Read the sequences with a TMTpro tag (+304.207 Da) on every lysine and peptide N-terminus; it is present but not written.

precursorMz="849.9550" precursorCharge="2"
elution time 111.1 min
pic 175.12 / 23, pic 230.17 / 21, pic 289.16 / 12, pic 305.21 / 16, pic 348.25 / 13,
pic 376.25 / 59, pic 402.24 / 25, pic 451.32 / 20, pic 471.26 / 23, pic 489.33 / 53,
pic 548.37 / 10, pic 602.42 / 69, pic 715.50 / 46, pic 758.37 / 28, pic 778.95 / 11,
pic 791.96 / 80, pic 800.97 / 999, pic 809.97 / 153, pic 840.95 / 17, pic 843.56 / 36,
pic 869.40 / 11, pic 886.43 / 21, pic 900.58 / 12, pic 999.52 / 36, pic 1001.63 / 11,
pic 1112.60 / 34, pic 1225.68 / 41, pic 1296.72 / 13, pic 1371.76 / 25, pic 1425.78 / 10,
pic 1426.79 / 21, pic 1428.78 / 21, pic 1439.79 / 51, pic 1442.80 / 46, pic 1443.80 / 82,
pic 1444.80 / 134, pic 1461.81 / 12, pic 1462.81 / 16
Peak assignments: 175.12 -> y1; 289.16 -> y2; 402.24 -> y3; 376.25 -> b1; 489.33 -> b2; 602.42 -> b3; 715.50 -> b4; 843.56 -> b5; 900.58 -> b6; 1001.63 -> b7; 471.26 -> y4-H3PO4; 758.37 -> y7-H3PO4; 886.43 -> y8-H3PO4; 999.52 -> y9-H3PO4; 1112.60 -> y10-H3PO4; 1225.68 -> y11-H3PO4; 348.25 -> a1; 800.97 -> precursor-H3PO4++; 840.95 -> precursor-H2O++; 305.21 -> whole tag
Putative IDs:
* ALLLQGTES(+79.97)LNR (0.98)
Calculated mass: 1697.9038 Da
Error: -4.9 ppm
Explained intensity: 68%
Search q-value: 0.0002
Precursor neutral mass: 1697.895 Da
Order taken from the database: E8-S9

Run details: The sample: fraction: 5. The peptides result from digestion with trypsin. Ion dissociation was performed by HCD.